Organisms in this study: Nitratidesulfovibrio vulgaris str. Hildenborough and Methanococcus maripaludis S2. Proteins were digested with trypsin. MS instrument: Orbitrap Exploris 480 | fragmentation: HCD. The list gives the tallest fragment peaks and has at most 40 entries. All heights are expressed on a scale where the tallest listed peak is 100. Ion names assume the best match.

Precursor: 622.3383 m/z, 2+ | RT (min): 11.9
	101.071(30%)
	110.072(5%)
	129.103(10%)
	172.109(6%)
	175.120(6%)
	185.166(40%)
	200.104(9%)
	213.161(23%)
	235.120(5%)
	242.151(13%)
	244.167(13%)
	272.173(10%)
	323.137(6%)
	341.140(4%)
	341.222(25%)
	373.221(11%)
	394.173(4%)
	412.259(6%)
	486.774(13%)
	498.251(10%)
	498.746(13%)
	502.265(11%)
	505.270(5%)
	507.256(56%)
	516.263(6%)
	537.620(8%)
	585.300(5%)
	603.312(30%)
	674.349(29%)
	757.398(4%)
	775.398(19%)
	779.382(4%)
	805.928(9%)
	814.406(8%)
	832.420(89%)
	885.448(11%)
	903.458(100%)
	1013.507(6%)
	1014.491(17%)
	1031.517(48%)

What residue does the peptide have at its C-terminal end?
R (arginine).

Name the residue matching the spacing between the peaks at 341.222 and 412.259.
The observed gap, 71.037, agrees with the residue mass of alanine (A), 71.037.

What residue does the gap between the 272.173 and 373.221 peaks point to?
The spacing of 101.048 matches threonine (T), whose residue mass is 101.048.

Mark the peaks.
y9 = 903.458, y8 = 832.420, y10-H2O++ = 507.256, y10 = 1031.517, a2 = 185.166, Imm-Q = 101.071, y5 = 603.312, y6 = 674.349, b3 = 341.222, b2 = 213.161, y7 = 775.398, y10-NH3 = 1014.491, int(LQ) = 242.151, y9-H2O = 885.448, y3 = 373.221, y4 = 502.265, y2 = 272.173, int(QA) = 200.104, y8-H2O = 814.406, int(QA-CO) = 172.109, y10-H2O = 1013.507, y10++ = 516.263, b4 = 412.259, y1 = 175.120, y5-H2O = 585.300

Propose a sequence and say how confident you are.
VLQAGTATETPR
How sure: 99%

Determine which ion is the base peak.
Peak m/z 903.458 -> y9: the last 9 residues (AGTATETPR), charge 1+.

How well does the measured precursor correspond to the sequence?
The m/z should be 622.3357 in theory, so the error is +4.2 ppm.

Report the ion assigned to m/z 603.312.
At m/z 603.312: y5, corresponding to the last 5 residues (TETPR), charge 1+.

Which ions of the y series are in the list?
y1, y2, y3, y4, y5, y6, y7, y8, y9 and y10.